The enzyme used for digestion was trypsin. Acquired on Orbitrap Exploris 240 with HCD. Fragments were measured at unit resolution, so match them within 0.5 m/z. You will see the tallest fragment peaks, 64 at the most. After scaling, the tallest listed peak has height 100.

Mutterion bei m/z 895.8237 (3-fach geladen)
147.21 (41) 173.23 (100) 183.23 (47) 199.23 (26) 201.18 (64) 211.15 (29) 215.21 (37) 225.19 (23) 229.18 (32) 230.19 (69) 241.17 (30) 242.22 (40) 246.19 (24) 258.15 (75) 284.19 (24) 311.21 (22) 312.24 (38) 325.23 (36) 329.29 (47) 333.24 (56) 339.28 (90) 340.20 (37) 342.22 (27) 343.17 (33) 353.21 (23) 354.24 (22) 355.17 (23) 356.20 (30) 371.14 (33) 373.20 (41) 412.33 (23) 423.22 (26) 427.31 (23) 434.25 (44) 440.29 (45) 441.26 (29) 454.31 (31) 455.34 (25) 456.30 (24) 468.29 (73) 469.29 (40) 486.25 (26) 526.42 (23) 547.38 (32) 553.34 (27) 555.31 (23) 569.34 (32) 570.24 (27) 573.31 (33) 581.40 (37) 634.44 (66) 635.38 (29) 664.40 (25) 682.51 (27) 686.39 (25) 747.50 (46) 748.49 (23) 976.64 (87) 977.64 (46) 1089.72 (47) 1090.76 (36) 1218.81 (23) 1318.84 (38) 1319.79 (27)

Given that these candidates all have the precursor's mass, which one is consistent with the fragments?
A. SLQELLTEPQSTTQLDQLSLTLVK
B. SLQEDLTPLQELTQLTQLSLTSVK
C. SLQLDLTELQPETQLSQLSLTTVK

Best fit: B
Matched b and y ions by option: 6 for A, 14 for B and 7 for C.

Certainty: firm, 99%
Peak labels:
147.21 → y1
246.19 → y2
333.24 → y3
434.25 → y4
547.38 → y5
634.44 → y6
747.50 → y7
976.64 → y9
1089.72 → y10
1318.84 → y12
201.18 → b2
329.29 → b3
573.31 → b5
686.39 → b6
311.21 → b3-H2O
312.24 → b3-NH3
440.29 → b4-H2O
555.31 → b5-H2O
173.23 → a2
635.38 → y6+i
748.49 → y7+i
977.64 → y9+i
1090.76 → y10+i
1319.79 → y12+i